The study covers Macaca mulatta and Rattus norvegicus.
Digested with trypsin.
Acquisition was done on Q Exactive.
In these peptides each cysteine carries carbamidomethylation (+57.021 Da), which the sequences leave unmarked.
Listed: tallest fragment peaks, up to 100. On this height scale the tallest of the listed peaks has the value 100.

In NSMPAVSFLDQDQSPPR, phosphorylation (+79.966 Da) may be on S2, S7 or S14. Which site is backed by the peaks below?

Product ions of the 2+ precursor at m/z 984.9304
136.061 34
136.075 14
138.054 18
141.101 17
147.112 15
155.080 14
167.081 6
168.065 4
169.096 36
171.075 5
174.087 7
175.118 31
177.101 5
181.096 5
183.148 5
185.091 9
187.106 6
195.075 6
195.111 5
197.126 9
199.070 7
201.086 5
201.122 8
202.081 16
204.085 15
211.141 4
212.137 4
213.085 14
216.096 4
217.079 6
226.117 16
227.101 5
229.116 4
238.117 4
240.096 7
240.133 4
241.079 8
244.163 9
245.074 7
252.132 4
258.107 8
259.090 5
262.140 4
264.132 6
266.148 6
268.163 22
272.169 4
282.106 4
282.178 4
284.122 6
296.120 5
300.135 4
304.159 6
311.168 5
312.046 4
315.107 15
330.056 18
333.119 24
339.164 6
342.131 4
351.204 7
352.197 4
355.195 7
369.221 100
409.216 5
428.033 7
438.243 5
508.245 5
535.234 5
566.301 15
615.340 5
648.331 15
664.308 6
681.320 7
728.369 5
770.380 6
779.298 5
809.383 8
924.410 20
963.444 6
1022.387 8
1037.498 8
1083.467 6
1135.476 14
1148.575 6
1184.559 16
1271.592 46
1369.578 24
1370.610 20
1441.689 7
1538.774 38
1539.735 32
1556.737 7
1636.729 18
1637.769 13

S14, not S7, is consistent with y6 at 779.298, y8 at 1022.387 and y9 at 1135.476. b3 at 333.119, y11 at 1369.578 and y14 at 1636.729 will fit S14 but will not fit S2. Site: S14. Peptide: NSMPAVSFLDQDQS(ph)PPR.

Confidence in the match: 99%
Peak annotations:
int(PA-CO) 141.10
int(PA) 169.10
a2 174.09
y1 175.12
int(VS) 187.11
int(PP) 195.11
int(LD-CO) 201.12
b2 202.08
int(LD) 229.12
int(PAV) 268.16
y2 272.17
int(MPA) 300.14
b3-H2O 315.11
b3 333.12
y3-NH3 352.20
int(PAVS) 355.20
y3 369.22
y4-H3PO4 438.24
y5-H3PO4 566.30
y6-H3PO4 681.32
y6 779.30
y7-H3PO4 809.38
y8-H3PO4 924.41
y8 1022.39
y9-H3PO4 1037.50
y9 1135.48
y10-H3PO4 1184.56
y11-H3PO4 1271.59
y11 1369.58
y13-H3PO4 1441.69
y14 1636.73